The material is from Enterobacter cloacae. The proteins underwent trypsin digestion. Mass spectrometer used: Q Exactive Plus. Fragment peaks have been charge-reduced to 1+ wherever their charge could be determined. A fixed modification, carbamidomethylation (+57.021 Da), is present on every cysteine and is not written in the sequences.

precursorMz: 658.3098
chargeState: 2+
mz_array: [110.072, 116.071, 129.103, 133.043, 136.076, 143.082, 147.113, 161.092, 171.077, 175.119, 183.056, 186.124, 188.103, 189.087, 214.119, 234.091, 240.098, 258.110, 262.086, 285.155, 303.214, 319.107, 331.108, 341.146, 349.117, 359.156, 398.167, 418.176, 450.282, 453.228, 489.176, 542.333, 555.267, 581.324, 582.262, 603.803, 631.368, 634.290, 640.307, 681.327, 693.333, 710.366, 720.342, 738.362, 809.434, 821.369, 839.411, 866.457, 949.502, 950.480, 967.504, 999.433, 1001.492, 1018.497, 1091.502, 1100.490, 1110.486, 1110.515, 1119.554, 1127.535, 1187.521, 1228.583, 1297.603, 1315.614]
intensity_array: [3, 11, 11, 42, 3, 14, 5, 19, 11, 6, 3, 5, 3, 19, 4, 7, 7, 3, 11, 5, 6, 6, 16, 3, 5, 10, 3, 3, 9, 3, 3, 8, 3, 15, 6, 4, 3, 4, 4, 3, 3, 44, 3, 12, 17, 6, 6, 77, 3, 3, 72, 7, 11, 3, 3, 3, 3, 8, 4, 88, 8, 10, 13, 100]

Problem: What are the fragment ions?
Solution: y1 +K at 147.113, y2 +R at 303.214, y3 +F at 450.282, y4 +M at 581.324, y5 +E at 710.366, y6 +V at 809.434, y7 +G at 866.457, y8 +T at 967.504, y9 +C at 1127.535, y10 +T at 1228.583, b2 +ST at 189.087, b3 +C at 349.117, y1-18 at 129.103, y5-17 at 693.333, y8-18 at 949.502, y8-17 at 950.480, y9-17 at 1110.515, y9-18(2+) at 555.267, b2-18 at 171.077, b3-18 at 331.108, b5-18 at 489.176, a2 at 161.092, parent at 1315.614, int. TC-28 at 234.091, int. TC at 262.086, int. CTG at 319.107, int. CTGV at 418.176, Imm-C(cam) at 133.043

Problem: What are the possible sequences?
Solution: STCTGVEMFRK - 99%

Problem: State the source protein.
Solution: Elongation factor Tu (tuf, A0A6S5JRU8), residues 254 to 264 (shared; other genes: 2).